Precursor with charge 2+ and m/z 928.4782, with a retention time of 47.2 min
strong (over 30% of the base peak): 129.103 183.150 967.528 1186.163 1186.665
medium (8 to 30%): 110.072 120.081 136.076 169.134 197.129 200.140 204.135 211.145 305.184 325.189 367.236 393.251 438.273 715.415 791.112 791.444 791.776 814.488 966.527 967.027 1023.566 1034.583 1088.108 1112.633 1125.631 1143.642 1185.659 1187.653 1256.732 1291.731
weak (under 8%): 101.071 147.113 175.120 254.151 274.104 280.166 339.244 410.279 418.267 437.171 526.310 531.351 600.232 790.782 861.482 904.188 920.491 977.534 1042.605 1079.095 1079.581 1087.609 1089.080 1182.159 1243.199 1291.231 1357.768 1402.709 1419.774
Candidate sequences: {"SGEYYITDLVGLAVAER": "90%"}
Mods: none; Elemental formula: C83H130N20O28; Monoisotopic mass: 1854.9363 Da; Share of listed intensity explained: 13%; Backbone bonds with an ion: 8 of 16; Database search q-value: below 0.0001
Peak identities:
136.076 immonium Y
175.120 y(1)
274.104 b(3)
437.171 b(4)
600.232 b(5)
715.415 y(7)
814.488 y(8)
1042.605 y(10)
1125.631 y(11)-H2O
1143.642 y(11)
1256.732 y(12)
1419.774 y(13)

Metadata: Species listed for the study: Nitratidesulfovibrio vulgaris str. Hildenborough and Methanococcus maripaludis S2. The sample: material: whole cells; medium: CCMA medium, anaerobic, 37 °C; time: stationary phase. The sample was digested using trypsin. MS2 spectra: HCD, acquired on Orbitrap Exploris 480.